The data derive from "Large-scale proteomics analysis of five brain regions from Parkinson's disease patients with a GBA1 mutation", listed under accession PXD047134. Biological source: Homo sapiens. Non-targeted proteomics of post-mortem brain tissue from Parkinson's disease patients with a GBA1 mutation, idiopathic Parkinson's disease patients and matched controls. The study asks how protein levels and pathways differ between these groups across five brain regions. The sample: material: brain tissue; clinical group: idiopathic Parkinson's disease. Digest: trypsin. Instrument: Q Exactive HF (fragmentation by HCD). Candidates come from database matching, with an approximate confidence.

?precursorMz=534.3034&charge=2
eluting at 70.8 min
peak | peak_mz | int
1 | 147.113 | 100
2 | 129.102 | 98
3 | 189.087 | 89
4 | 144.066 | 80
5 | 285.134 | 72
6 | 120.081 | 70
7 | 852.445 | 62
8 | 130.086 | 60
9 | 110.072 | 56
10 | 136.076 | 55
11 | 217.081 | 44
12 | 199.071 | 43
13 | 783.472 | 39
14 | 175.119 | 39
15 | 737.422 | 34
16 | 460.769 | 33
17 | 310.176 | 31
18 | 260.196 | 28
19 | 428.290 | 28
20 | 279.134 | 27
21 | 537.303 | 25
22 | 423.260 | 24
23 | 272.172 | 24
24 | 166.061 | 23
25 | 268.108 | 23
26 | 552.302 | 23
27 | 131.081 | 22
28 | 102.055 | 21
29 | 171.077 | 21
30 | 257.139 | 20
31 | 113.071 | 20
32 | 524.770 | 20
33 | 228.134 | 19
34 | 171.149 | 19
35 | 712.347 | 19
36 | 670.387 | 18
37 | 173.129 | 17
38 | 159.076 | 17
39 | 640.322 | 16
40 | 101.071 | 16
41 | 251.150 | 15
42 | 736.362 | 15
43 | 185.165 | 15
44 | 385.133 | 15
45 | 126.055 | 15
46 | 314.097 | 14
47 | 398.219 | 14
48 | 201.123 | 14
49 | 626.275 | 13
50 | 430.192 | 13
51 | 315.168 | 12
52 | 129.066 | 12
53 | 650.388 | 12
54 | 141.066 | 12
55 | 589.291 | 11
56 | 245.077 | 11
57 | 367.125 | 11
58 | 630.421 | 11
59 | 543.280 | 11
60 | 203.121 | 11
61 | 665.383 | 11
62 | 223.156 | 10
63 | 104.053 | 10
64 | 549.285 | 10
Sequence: FHINQPALK (0.99)
PTMs: none | Formula: C50H78N14O12 | Calculated monoisotopic mass: 1066.5924 Da | Mass error: -0.1 ppm | Explained intensity: 37% | Backbone bonds with an ion: 6 of 8 | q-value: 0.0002 | Protein match: Outer mitochondrial transmembrane helix translocase (ATAD1, Q8NBU5) | Residues: 255-263 | Residues whose order the peaks leave open: N4-Q5, P6-A7
Assigned peaks: y1 +K = 147.11, y2 +L = 260.20, y4 +PA = 428.29, y6 +NQ = 670.39, y7 +I = 783.47, y8++ +H = 460.77, b2 +FH = 285.13, b3 +I = 398.22, b5 +NQ = 640.32, y1-H2O = 129.10, y1-NH3 = 130.09, a2 = 257.14, imm. Q = 101.07, imm. H = 110.07, imm. F = 120.08
Further peaks fit a co-eluting peptide: DTDSINLYK, charge 2, m/z 534.76; its peaks: b2 = 217.08, y2 = 310.18, y3 = 423.26, y4 = 537.30, y5 = 650.39, y6 = 737.42, y7 = 852.45